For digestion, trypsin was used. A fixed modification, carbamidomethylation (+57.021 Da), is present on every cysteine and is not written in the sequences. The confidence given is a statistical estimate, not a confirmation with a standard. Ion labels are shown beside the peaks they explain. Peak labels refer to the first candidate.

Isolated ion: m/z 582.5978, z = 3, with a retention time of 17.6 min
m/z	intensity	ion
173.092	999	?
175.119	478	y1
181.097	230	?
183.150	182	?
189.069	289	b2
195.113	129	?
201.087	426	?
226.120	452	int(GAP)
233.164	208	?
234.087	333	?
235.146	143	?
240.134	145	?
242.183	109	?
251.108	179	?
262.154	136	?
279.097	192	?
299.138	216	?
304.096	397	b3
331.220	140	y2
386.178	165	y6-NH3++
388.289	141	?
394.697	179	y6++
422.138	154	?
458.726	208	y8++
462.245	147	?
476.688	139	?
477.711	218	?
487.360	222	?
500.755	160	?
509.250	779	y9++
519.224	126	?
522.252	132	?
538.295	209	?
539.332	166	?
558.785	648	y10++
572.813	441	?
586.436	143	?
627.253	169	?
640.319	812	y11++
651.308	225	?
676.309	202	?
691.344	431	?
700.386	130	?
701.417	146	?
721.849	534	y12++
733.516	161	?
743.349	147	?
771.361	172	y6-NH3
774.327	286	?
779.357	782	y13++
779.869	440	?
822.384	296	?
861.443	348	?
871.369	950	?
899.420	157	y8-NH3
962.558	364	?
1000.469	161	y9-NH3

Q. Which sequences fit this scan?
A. GMDYYVTGAPCAERR
Probability correct: 99%

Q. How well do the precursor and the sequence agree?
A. Computed m/z 582.5960, giving +3.1 ppm error.

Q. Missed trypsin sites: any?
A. The missed-cleavage count is 1, with no cut after R14.

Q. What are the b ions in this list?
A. b2 and b3.